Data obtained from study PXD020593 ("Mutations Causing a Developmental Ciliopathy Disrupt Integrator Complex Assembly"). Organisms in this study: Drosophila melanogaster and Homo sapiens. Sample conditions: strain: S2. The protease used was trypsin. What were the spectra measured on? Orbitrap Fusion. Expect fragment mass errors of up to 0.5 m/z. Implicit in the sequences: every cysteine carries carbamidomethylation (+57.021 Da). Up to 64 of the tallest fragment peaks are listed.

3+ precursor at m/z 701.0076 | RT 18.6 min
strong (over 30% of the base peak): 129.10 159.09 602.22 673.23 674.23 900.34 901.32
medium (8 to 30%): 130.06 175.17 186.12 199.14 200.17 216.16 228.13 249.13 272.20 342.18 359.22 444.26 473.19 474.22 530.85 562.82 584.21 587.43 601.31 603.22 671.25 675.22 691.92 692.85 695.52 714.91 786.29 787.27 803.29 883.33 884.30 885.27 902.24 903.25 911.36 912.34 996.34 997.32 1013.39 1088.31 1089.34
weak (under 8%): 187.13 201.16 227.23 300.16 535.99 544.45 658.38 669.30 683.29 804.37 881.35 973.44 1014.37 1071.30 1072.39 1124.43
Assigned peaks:
- y6+, 673.23
- y8+, 900.34
- W immonium, 159.09
- y6+ 13C, 674.23
- y5+, 602.22
- y8+ 13C, 901.32
- y7+, 786.29
- y4+, 473.19
- y3+, 359.22
- b9+, 1088.31
- y7+ 13C, 787.27
- y5+ 13C, 603.22
- y9+, 1013.39
- b10++, 601.31
- b12++, 714.91
- y8-NH3+, 883.33
- b9+ 13C, 1089.34
- b2+, 216.16
- y4+ 13C, 474.22
- y5-H2O+, 584.21
- b16-H2O++, 911.36
- b9-NH3+, 1071.30
- y9+ 13C, 1014.37
- b11++, 658.38
- b6-NH3+, 669.30
Peptide call: SKNQNNSEWINIAENPSR (98%)
PTMs: none
Theoretical neutral mass: 2099.9984 Da
Precursor mass error: +1.2 ppm
Matched intensity: 57%
Bonds covered: 8 of 17
Source protein: Coilin (coil, A1Z7A8)
Taxon: Drosophila melanogaster
Precursor neutral mass: 2100.001 Da
Order taken from the database: S1-K2, N3-W9, P16-R18